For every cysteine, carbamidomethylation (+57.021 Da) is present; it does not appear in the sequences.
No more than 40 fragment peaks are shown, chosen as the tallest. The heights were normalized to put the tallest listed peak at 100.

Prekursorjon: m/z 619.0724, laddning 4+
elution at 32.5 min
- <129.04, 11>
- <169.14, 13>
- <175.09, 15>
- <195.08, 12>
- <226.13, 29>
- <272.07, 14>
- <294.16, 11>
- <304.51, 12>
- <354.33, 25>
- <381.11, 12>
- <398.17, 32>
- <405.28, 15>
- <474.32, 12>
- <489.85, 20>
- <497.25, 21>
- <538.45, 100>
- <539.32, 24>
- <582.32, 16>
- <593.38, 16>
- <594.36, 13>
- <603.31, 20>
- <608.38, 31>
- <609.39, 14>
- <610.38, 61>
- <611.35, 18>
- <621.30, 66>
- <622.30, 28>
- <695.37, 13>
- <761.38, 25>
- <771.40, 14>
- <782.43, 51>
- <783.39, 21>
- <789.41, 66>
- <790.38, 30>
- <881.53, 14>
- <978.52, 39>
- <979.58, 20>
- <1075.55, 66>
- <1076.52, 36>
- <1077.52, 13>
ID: HGPISEPAPQGDVLPPVSSPQAHR
Probability: 99%
Mods: none | Formula: C108H169N33O34 | Precursor error: +3.8 ppm | Backbone bonds with an ion: 11 of 23 | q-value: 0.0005 | Observed mass: 2472.260 Da | Order not shown by the fragments: H1-G2, P3-I4, S5-E6, P7-A8, P9-L14, P20-H23
Marked peaks:
| m/z | ion |
|---|---|
| 175.09 | y1 +R |
| 608.38 | y5 |
| 695.37 | y6 +S |
| 782.43 | y7 +S |
| 881.53 | y8 +V |
| 978.52 | y9 +P |
| 489.85 | y9²⁺ |
| 1075.55 | y10 +P |
| 538.45 | y10²⁺ |
| 195.08 | b2 +HG |
| 405.28 | b4 +PI |
| 621.30 | b6 +SE |
| 789.41 | b8 +PA |
| 294.16 | y2-H2O |
| 474.32 | b5-H2O |
| 603.31 | b6-H2O |
| 771.40 | b8-H2O |
| 761.38 | a8 or b23-H2O³⁺ |
| 609.39 | y5 isotope |
| 622.30 | b6 isotope |
| 783.39 | y7 isotope |
| 790.38 | b8 isotope |
| 979.58 | y9 isotope |
| 1076.52 | y10 isotope |

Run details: Taxon: Sus scrofa domesticus. Sample conditions: strain: Yorkshire; material: seminal plasma extracellular vesicles; extract: ultracentrifugation-isolated vesicles, urea lysis, FASP trypsin digest. Digestion enzyme: trypsin. The mass spectrometer used was Orbitrap Fusion, with HCD as the fragmentation method. Fragment tolerance: 0.5 m/z.